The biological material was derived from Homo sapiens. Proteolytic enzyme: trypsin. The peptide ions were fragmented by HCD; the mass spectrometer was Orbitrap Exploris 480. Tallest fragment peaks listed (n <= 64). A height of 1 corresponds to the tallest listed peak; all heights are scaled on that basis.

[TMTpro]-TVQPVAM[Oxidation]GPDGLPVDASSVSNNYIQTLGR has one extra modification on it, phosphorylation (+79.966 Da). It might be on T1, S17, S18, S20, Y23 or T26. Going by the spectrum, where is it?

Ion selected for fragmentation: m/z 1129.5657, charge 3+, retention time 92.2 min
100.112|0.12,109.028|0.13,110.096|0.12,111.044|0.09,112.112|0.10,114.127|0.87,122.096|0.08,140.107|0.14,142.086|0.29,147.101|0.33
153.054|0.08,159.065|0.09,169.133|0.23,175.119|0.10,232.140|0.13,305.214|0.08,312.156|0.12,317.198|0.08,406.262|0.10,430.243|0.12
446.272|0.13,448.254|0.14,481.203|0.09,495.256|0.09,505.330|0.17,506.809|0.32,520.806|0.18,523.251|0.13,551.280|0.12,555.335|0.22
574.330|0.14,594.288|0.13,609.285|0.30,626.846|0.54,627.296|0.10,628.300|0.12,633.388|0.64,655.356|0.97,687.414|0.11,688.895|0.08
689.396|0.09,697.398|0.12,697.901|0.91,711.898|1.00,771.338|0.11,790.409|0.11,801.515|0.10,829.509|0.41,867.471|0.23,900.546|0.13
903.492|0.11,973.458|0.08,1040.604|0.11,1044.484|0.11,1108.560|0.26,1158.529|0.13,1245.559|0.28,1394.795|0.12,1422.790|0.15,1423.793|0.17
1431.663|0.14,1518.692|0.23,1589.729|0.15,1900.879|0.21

[TMTpro]-TVQPVAM[Oxidation]GPDGLPVDASSVSNNY[Phospho]IQTLGR, with Y23 as the site. The ions y(8) at 1044.484 and y(9) at 1158.529 fit Y23 and not S20. With the modification on Y23 there is a fit to y(4) at 446.272, y(5) at 574.330 and y(6) at 687.414; with it on T26 there is not. Looking at y(8) at 1044.484, y(9) at 1158.529 and y(10) at 1245.559, the match is with Y23, not with S18.

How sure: 0.90
Marked peaks: 175.119 y(1), 232.140 y(2), 446.272 y(4), 574.330 y(5), 687.414 y(6), 1044.484 y(8), 1158.529 y(9), 1245.559 y(10), 1431.663 y(12), 1518.692 y(13), 1589.729 y(14), 1900.879 y(17), 406.262 b(1), 505.330 b(2), 633.388 b(3), 829.509 b(5), 900.546 b(6), 1040.604 b(8)-64, 1422.790 b(12)-64, 801.515 a(5), 312.156 int PVD, 305.214 intact tag, 1423.793 b(12)-64 isotope